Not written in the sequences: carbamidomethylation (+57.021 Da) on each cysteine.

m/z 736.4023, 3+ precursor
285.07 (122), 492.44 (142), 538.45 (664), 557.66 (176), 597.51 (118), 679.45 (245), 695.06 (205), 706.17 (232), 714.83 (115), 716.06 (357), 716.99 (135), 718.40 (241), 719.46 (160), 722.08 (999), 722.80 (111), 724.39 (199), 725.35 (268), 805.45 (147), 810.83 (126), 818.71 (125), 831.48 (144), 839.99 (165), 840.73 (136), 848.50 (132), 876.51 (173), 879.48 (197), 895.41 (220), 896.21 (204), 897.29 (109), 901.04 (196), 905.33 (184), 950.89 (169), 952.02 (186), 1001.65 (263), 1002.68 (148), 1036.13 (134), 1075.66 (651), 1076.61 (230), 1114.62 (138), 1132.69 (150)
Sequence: (carb)-TGEGKTLTSTLPVYLNALTGK (prob. 25%) or TGEGK(carb)TLTSTLPVYLNALTGK (prob. 10%)
Measured neutral mass: 2206.185 Da
Explained peaks (top candidate): y7 = 716.06, y8 = 879.48, y10 = 1075.66, y10++ = 538.45, b8 = 831.48, b11 = 1132.69, b17++ = 895.41, b18++ = 952.02, b11-H2O = 1114.62, y7 13C = 716.99, y10 13C = 1076.61

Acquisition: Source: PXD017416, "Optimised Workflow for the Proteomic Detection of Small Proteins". Sampled organism(s): Bacillus subtilis subsp. subtilis str. 168. Conditions of this sample: strain: 168 trp+; material: cells; extract: Lys-C digest; method: LTQ Orbitrap Elite, CID. Fragmentation mode: CID. The fragment scans are low resolution (about ±0.5 m/z).